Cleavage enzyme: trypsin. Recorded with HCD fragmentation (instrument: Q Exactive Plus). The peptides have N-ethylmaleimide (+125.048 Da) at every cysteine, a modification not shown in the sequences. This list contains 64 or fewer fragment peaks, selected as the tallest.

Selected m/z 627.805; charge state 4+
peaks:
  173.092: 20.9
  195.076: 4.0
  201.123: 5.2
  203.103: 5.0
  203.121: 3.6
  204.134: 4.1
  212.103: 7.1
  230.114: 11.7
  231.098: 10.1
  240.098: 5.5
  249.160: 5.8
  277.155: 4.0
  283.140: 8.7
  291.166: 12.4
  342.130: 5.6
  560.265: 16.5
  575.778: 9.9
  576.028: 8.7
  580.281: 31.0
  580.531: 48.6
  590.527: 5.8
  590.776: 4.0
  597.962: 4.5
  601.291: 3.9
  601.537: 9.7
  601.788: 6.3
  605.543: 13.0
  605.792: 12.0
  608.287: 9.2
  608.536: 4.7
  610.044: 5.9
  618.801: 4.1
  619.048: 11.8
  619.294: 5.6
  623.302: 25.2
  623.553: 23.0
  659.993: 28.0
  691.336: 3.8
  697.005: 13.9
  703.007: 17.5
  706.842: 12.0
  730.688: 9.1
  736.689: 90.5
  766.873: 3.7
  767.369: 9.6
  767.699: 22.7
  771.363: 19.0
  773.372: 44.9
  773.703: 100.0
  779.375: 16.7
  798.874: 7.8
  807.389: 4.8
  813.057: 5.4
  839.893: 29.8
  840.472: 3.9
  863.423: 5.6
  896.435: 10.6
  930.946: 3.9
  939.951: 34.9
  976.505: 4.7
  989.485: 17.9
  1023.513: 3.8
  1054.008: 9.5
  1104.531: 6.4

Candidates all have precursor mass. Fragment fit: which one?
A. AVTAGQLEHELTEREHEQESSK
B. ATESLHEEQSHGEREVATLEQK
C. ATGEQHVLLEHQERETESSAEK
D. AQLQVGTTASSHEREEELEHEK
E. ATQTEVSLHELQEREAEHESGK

E

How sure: firm
Peak labels: 736.69 [y19^3], 939.95 [y16^2], 839.89 [y14^2], 659.99 [y17^3], 623.30 [parent-H2O^4], 623.55 [parent-NH3^4], 173.09 [b2], 771.36 [y13^2], 989.49 [y17^2], 703.01 [y18^3], 779.38 [y20^3], 560.27 [y14^3], 697.01 [b18^3], 291.17 [y3], 706.84 [y12^2], 230.11 [int TQ], 896.44 [y15^2], 231.10 [int TE], 1054.01 [y18^2], 283.14 [b3-H2O], 212.10 [int TQ-H2O], 1104.53 [y19^2], 610.04 [y21^4], 813.06 [y21^3], 201.12 [int SL], 203.10 [int TE-CO], 597.96 [y15^3], 204.13 [y2], 930.95 [y16-H2O^2]